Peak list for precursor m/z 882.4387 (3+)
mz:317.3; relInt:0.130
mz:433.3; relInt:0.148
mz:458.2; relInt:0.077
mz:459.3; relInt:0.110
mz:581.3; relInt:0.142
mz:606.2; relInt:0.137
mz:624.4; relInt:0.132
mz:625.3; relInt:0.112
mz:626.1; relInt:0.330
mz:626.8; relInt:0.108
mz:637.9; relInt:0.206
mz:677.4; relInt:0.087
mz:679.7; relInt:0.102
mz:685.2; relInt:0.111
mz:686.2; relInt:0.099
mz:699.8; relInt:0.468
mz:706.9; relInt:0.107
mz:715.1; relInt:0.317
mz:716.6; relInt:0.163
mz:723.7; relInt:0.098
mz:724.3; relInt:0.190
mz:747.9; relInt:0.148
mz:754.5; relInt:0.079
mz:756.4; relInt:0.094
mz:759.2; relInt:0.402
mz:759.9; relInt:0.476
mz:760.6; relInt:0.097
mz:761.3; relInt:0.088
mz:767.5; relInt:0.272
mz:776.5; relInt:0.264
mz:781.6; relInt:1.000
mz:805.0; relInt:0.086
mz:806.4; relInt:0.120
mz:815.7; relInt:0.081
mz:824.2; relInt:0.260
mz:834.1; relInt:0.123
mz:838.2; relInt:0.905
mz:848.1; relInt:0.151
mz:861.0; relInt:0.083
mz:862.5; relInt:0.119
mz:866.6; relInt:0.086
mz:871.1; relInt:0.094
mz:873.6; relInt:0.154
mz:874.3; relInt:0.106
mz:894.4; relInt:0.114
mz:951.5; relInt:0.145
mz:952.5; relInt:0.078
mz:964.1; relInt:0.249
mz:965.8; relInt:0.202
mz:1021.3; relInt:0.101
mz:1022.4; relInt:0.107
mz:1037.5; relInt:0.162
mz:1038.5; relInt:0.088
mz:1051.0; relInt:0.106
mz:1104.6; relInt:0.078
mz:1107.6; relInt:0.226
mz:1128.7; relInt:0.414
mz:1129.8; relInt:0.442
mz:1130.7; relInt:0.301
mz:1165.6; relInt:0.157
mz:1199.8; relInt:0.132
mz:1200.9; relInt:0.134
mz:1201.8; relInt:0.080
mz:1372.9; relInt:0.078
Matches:
- (tmt)-YGVGAFNVNNM(ox)ESLQGIM(ox)AAAAR, probability 0.90
Modifications: a TMT 6/10/11-plex tag on the N-terminus, oxidation on M11 and oxidation on M18
Chemical formula: C110[13C]4H182N31[15N]O36S2
Monoisotopic mass: 2644.2940 Da
Error: +0.1 ppm
Bond coverage: 11 of 22
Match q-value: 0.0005
Measured neutral mass: 2644.294 Da
Fragment ions:
317.3 y3
459.3 y5
606.2 y6 or b4
677.4 b5
706.9 b11(2+)
747.9 y14(2+)
759.2 y8-NH3
776.5 y8
805.0 y15(2+)
862.5 b14-H2O(2+)
964.1 b16(2+)
1037.5 b8
1038.5 b8+i
1104.6 y11
1129.8 b19(2+)
1200.9 b21(2+)

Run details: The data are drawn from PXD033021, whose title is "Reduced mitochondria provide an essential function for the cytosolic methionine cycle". Sampled organism(s): Paratrimastix pyriformis. Sample details: material: cells; tmt channels: differential centrifugation subcellular fractions (LOPIT). Proteolysis: trypsin. Instrument: Orbitrap Fusion (fragmentation by CID). Fragments were measured at unit resolution, so match them within 0.5 m/z.